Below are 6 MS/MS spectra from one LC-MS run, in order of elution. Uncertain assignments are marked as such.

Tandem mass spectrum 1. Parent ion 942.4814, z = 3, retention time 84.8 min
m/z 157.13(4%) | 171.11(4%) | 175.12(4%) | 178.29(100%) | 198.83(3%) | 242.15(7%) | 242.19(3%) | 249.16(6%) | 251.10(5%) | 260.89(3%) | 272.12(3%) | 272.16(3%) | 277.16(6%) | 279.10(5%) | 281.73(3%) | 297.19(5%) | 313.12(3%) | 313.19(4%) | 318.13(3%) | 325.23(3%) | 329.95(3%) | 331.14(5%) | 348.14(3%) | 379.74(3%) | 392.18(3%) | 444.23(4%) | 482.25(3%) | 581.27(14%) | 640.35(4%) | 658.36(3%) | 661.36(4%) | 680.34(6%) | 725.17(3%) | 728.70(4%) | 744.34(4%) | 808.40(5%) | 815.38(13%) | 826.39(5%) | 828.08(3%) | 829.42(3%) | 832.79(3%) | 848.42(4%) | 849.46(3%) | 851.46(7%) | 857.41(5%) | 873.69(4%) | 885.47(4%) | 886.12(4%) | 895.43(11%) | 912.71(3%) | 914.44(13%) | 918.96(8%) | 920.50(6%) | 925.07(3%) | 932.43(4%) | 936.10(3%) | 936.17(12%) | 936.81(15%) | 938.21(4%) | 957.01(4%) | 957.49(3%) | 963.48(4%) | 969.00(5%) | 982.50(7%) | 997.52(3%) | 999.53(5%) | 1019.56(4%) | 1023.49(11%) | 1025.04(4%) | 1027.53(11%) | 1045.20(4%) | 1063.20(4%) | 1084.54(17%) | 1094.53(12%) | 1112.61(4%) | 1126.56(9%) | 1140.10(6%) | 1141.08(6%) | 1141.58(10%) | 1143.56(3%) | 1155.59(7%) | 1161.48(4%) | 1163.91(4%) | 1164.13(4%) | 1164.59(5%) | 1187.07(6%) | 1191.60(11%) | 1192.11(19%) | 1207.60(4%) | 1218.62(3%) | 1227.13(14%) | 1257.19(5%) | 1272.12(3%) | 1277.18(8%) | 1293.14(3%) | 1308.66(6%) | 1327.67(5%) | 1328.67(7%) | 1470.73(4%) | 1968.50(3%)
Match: LGAMATINQVIDQE(+14.02)TAQLVAE(+14.02)EMGHK
Assignment confidence: tentative
Lower-ranked matches: LGAMATINQVIDQE(+14.02)TAQLVAEE(+14.02)MGHK (tentative)
Fragment matches, assuming the first: y21(2+) 13C 1192.11, y19(2+) 1084.54, precursor-NH3(3+) 936.81, y22(2+) 1227.13, y8 914.44, y7 815.38, y21(2+) 1191.60, y9 1027.53, y20(2+) 13C 1141.58, b3 242.15, y10 1155.59, y12 13C 1328.67, b10-NH3 982.50, y20(2+) 1141.08, internal GAMA 331.14, y15(2+) 857.41, y12 1327.67, b10 999.53, b5 444.23, y6 744.34, y17(2+) 963.48, b2 171.11, b11 1112.61, internal AQL 313.19, b7-H2O 640.35, y13 1470.73, y22-NH3(2+) 1218.62, b7 658.36

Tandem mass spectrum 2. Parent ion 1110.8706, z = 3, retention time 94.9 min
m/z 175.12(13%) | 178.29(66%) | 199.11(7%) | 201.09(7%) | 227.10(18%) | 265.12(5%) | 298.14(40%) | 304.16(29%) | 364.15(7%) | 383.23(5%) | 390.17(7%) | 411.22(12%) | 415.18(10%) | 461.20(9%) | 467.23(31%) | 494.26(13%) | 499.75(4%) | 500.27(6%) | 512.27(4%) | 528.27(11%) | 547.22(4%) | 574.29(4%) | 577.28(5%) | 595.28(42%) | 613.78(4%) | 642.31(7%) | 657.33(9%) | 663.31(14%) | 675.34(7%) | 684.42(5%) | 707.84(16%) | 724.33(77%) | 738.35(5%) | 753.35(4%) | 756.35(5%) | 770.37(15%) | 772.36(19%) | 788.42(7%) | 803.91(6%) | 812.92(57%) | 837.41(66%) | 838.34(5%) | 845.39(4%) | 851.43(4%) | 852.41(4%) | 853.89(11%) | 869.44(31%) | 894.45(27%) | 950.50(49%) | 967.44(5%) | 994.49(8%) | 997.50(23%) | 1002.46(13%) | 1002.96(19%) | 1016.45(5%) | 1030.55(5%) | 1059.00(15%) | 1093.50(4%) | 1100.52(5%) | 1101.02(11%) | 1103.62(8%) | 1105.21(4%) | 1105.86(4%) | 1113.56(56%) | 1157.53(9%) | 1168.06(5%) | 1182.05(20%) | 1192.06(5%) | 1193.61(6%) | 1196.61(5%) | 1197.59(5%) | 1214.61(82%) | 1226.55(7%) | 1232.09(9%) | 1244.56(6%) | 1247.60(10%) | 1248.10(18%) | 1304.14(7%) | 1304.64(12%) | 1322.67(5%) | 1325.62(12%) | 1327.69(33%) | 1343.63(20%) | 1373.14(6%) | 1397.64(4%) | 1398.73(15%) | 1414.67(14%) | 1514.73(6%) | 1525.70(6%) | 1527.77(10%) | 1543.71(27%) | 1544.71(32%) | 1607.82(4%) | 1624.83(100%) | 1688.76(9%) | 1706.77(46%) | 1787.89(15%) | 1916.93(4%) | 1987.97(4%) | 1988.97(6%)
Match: none found

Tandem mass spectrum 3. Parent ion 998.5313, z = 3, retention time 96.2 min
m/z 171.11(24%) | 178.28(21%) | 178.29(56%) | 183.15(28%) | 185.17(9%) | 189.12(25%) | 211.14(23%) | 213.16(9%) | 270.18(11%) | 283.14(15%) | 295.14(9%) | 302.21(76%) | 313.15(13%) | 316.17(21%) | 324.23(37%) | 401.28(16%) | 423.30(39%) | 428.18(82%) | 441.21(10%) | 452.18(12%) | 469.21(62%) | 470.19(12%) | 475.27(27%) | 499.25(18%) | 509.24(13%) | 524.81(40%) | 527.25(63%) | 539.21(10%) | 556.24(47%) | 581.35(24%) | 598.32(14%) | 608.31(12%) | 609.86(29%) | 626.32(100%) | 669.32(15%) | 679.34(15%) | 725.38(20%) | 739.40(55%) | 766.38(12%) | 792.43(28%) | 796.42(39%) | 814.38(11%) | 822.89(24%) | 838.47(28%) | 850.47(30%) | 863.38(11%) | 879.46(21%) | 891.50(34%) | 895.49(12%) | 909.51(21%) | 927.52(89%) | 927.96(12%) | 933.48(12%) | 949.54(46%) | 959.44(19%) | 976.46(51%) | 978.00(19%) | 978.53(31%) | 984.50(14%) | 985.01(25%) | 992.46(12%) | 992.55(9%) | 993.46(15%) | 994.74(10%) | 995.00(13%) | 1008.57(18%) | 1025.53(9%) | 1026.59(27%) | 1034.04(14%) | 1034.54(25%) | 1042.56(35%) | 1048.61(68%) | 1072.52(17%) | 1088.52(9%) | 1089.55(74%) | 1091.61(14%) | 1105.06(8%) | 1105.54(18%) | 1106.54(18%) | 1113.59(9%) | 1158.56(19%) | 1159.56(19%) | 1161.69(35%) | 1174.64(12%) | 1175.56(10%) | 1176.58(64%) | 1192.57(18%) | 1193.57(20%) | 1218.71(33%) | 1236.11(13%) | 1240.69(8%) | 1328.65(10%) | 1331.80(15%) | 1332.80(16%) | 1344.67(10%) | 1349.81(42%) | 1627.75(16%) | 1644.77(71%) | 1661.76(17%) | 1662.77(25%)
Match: ALMMSTNNILSPANGEPIIVPSQDVVLGL
Assignment confidence: fairly confident
Lower-ranked matches: -
Modified residues: none
Intensity explained: 46%
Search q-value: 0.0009
Termini: one end was not made by the enzyme
Fragment matches: internal PSQDVV 626.32, y9 927.52, internal PSQD 428.18, y3 302.21, b10 1089.55, b16 1644.77, b11 1176.58, internal PSQDV 527.25, internal PANGE 469.21, b9 976.46, y13 1349.81, internal PIIV 423.30, internal PII 324.23, y10 1026.59, y2 189.12, y2-H2O 171.11, y9-H2O 909.51, b3 316.17, b11-NH3 1159.56, b11-H2O 1158.56, b9-NH3 959.44, y10-H2O 1008.57, b10-NH3 1072.52, y13-H2O 13C 1332.80, b16-NH3 1627.75, y4 401.28, internal PAN 283.14, y13-H2O 1331.80, internal PSQ 313.15, internal VLG 270.18, b8 863.38, b13 1344.67, internal PSQ-H2O 295.14

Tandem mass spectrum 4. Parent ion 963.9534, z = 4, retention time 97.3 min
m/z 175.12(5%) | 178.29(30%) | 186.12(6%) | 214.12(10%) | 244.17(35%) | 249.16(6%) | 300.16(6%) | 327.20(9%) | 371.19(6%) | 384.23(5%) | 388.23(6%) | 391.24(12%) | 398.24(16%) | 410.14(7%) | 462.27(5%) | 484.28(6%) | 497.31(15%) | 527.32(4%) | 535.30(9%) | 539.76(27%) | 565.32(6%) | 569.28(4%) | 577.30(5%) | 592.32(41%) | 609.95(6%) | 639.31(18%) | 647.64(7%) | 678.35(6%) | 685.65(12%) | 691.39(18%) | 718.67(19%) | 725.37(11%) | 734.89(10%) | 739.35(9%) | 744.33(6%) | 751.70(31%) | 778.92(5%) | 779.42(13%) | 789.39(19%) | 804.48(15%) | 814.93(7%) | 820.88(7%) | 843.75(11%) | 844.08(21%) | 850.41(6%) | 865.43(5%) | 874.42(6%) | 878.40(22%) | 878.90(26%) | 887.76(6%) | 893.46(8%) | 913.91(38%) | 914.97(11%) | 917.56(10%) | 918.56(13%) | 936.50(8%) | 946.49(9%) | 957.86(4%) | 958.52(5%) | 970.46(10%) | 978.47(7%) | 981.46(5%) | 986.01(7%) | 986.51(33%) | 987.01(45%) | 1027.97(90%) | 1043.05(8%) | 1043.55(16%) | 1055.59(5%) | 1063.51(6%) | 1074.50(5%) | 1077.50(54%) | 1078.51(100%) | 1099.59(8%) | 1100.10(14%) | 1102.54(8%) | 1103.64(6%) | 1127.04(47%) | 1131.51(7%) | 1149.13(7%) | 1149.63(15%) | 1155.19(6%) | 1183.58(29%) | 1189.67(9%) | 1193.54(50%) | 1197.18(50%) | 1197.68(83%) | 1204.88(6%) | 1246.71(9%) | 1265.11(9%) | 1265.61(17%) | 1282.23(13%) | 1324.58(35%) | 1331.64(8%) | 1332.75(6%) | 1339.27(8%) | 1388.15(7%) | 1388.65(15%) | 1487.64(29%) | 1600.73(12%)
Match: LNGDHVTHPDFMLYDALDVVLYMDPMC(+57.02)LDAFPK
Assignment confidence: confident
Lower-ranked matches: -
Modified residues: carbamidomethylation on C27
Intensity explained: 52%
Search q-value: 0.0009
Termini: one end was not made by the enzyme
Fragment matches: y9 1078.51, b18(2+) 1027.97, b19(2+) 1077.50, y10 1193.54, b20(2+) 1127.04, b16(2+) 913.91, y11 1324.58, y2 244.17, b20(3+) 751.70, b21(2+) 1183.58, y12 1487.64, y9(2+) 539.76, b15(2+) 13C 878.90, b15(2+) 878.40, b22(3+) 13C 844.08, b19(3+) 718.67, b21(3+) 789.39, b22(2+) 13C 1265.61, b24(2+) 13C 1388.65, y3 391.24, b18(3+) 685.65, y13 1600.73, b22(3+) 843.75, b17(2+) 970.46, b13(2+) 739.35, b22(2+) 1265.11, b14(2+) 820.88, internal YMD 410.14, b24(2+) 1388.15, internal DAL 300.16, y7 850.41, b8 874.42, y12(2+) 744.33, y5 577.30, y4 462.27, y8 981.46

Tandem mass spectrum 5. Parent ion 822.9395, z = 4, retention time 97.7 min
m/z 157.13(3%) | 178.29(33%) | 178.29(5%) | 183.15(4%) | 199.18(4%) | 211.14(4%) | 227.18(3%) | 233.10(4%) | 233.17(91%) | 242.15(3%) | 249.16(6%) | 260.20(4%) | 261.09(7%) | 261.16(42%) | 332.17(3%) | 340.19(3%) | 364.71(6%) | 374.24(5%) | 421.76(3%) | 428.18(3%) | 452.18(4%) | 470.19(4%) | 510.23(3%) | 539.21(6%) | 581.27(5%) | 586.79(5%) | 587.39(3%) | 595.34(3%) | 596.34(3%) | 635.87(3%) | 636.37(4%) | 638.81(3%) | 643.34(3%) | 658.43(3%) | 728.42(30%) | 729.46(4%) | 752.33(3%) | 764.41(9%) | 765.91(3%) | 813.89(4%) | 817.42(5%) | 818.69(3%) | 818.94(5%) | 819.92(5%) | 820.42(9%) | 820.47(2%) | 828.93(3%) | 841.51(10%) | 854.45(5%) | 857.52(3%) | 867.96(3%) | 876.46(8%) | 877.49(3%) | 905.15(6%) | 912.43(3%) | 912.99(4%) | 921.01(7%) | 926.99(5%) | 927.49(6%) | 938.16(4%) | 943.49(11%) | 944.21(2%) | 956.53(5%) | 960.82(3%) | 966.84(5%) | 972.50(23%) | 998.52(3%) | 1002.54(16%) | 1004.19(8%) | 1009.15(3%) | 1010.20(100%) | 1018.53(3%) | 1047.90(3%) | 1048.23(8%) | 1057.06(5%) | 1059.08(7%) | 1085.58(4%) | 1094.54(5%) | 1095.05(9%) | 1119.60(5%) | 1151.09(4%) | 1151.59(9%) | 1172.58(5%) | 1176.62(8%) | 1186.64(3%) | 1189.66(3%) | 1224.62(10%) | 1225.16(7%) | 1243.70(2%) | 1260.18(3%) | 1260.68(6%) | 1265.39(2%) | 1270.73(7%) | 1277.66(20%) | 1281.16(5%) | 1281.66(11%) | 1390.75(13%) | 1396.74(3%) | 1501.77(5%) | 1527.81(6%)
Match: FILSN(+0.98)GHASMLLYSLLHLTGYDLPLEELK
Assignment confidence: leaning
Lower-ranked matches: -
Fragment matches: y27(3+) 1010.20, a2 233.17, b2 261.16, y6 728.42, y26(3+) 972.50, y11 1277.66, y17(2+) 1002.54, y12 1390.75, b23(2+) 13C 1281.66, y25(3+) 943.49, b22(2+) 1224.62, y7 841.51, y13(2+) 764.41, y10 1176.62, y28(3+) 13C 1048.23, y16(2+) 921.01, y18(2+) 1059.08, y6(2+) 364.71, y24(3+) 905.15, y22(2+) 13C 1260.68, y13 1527.81, y8 956.53, y9 1119.60, b11(2+) 586.79, b3 374.24, b23(2+) 1281.16, b23(3+) 854.45, b11 1172.58, b19(2+) 1057.06, y2 260.20, internal LP 211.14, internal LP-CO 183.15, internal IL-CO 199.18, b20(2+) 1085.58, b12(2+) 643.34, y22(2+) 1260.18, y28(3+) 1047.90, internal PLE 340.19, internal SML 332.17, y15(2+) 877.49, internal IL 227.18

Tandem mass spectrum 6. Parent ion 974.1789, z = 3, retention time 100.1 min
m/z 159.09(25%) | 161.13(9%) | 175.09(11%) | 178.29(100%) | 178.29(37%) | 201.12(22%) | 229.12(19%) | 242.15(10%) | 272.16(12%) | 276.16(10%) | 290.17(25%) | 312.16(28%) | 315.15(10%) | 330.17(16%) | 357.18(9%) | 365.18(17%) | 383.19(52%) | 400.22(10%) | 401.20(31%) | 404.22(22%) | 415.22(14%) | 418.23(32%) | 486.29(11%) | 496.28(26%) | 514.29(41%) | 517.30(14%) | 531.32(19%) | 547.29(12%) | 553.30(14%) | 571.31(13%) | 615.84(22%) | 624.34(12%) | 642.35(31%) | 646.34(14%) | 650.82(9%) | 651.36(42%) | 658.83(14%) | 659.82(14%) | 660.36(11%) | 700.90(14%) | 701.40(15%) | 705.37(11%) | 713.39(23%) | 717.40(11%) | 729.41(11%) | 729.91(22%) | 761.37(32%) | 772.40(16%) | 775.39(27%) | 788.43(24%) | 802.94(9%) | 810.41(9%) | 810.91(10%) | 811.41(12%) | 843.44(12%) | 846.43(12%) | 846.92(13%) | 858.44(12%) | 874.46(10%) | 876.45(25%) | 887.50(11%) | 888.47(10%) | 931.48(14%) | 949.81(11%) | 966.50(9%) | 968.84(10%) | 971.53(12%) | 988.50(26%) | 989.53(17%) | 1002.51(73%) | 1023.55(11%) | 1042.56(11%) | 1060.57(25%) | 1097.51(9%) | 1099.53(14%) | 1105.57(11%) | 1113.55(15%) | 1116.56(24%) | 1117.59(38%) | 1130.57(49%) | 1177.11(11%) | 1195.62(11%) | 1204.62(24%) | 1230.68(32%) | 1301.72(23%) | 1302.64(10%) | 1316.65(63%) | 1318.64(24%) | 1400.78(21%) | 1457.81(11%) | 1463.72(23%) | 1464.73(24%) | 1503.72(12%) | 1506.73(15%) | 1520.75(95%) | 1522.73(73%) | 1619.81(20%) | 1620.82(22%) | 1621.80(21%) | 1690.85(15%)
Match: EVTALGAAYLAGLAVGFWQNLDELQE(+14.02)K
Assignment confidence: leaning
Lower-ranked matches: EVTALGAAYLAGLAVGFWQNLDELQEK(+14.02) (doubtful)
Fragment matches, assuming the first: y12 1520.75, y8 1002.51, y10 1316.65, b4-H2O 383.19, y9 1130.57, b5 514.29, b12 1117.59, b13 1230.68, y3 418.23, b7 642.35, b4 401.20, b3-H2O 312.16, y6 775.39, b5-H2O 496.28, immonium W 159.09, b9 876.45, b11 1060.57, y2 290.17, y11 13C 1464.73, y11 1463.72, b14 1301.72, b8 713.39, y13 13C 1620.82, a2 201.12, b15 1400.78, y13 1619.81, y4 531.32, b2 229.12, b10 989.53, b3 330.17, y14 1690.85, y9-NH3 1113.55, b6-H2O 553.30, y10(2+) 658.83, b6 571.31, y12-NH3 1503.72, b10-H2O 971.53, y13(2+) 13C2 811.41, y2-H2O 272.16, b7-H2O 624.34, b9-H2O 858.44, y5 660.36, b16 1457.81, a5 486.29, b11-H2O 1042.56, y7 888.47, internal WQ 315.15, y13(2+) 13C 810.91, y3-H2O 400.22, internal LQ 242.15, y17(2+) 966.50, y13(2+) 810.41

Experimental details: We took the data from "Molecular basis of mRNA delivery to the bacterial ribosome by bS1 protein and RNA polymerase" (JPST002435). The origin of the sample is Escherichia coli. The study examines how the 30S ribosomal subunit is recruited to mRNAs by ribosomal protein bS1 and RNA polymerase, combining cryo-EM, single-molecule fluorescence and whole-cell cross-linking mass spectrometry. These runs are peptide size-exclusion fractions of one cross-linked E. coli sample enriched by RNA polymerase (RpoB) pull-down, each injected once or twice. Recorded for this sample: fraction: peptide SEC fraction 6. enzyme=trypsin. Instrument and fragmentation method: Orbitrap Fusion Lumos, HCD.